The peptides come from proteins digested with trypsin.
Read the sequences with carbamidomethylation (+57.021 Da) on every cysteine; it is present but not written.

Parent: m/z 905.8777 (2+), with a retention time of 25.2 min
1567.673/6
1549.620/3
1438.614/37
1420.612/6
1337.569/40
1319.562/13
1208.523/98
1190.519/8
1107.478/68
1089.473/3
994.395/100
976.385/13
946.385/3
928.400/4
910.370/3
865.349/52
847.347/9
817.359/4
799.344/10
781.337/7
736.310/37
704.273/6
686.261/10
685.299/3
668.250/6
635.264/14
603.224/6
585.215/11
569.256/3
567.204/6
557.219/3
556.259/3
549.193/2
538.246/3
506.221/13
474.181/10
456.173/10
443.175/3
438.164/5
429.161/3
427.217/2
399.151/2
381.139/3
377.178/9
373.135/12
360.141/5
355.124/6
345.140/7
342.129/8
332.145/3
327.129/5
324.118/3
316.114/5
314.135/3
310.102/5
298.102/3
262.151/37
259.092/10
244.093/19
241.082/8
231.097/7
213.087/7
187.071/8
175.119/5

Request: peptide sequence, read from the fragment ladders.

The precursor ion at m/z 905.8777 carries charge 2+, so its neutral mass is 1809.741 Da.

y ladder, read from the C-terminal end, beginning with water plus a proton (19.018):
y1 175.119: +156.101 = R
y2 262.151: +87.032 = S
y3 377.178: +115.027 = D
y4 506.221: +129.043 = E
y5 635.264: +129.043 = E
y6 736.310: +101.046 = T
y7 865.349: +129.039 = E
y8 994.395: +129.046 = E
y9 1107.478: +113.083 = L/I
y10 1208.523: +101.045 = T
y11 1337.569: +129.046 = E
y12 1438.614: +101.045 = T
y13 1567.673: +129.059 = E
MH+ - last y ion: 243.08 = a gap that fits D + Q, or E + N (order open)

b ions, from the N-terminus, starting at a proton (1.007):
b ion 244.093: +243.086 = a gap that fits D + Q, or E + N, or G + W (order open)
b ion 373.135: +129.042 = E
b ion 474.181: +101.046 = T
b ion 603.224: +129.043 = E
b ion 704.273: +101.049 = T
b ion 817.359: +113.086 = L/I

Combined: [gap 243.086]ETETLEETEEDSR. These steps give only the mass of each gap. Each L may be isoleucine.

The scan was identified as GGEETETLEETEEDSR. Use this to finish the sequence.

GGE weighs 243.086, for the gap of 243.086.
Calculated mass 1809.739 Da; observed 1809.741 Da.

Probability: 0.99
Ion assignments:
175.12: y1
187.07: internal GE
213.09: internal ET-H2O
231.10: internal ET
241.08: internal EE-H2O
244.09: b3
259.09: internal EE
262.15: y2
298.10: internal GEE-H2O
314.14: internal TET-H2O
316.11: internal GEE
332.15: internal TET
342.13: internal EET-H2O
345.14: a4
355.12: b4-H2O
360.14: internal EET
373.14: b4
377.18: y3
456.17: b5-H2O
474.18: b5
506.22: y4
585.22: b6-H2O
603.22: b6
635.26: y5
686.26: b7-H2O
704.27: b7
736.31: y6
799.34: b8-H2O
817.36: b8
847.35: y7-H2O
865.35: y7
928.40: b9-H2O
976.39: y8-H2O
994.40: y8
1089.47: y9-H2O
1107.48: y9
1190.52: y10-H2O
1208.52: y10
1319.56: y11-H2O
1337.57: y11
1420.61: y12-H2O
1438.61: y12
1567.67: y13